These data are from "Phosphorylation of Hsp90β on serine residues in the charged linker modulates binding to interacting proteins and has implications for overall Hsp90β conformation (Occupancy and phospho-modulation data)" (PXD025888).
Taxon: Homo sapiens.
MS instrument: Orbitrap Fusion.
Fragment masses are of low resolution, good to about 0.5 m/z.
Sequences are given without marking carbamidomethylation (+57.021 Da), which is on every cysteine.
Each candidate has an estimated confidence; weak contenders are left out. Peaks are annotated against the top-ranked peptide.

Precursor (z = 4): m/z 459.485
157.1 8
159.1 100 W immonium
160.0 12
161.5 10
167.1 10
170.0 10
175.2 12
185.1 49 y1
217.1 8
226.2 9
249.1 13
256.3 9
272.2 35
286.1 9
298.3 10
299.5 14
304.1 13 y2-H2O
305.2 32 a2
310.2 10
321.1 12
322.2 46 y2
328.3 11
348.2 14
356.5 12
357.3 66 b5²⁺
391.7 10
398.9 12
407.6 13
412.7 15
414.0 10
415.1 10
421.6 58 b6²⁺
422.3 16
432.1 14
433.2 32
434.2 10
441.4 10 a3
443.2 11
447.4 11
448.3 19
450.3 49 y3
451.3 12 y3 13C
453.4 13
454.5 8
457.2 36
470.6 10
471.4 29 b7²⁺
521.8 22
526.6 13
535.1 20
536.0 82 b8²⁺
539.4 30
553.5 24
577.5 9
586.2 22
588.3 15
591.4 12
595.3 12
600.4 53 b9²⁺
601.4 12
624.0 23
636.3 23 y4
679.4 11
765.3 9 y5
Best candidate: R[Label:13C(6)15N(4)]R[Label:13C(6)15N(4)]K[Label:13C(6)15N(2)]EDEVEEWQHR[Label:13C(6)15N(4)], 0.99
Chemical formula: C51[13C]24H117N13[15N]14O25
Monoisotopic mass: 1833.9104 Da
Bonds covered: 8 of 12
Source protein: Ezrin (EZR, P15311)
Observed mass: 1833.911 Da
Order not shown by the fragments: R1-D5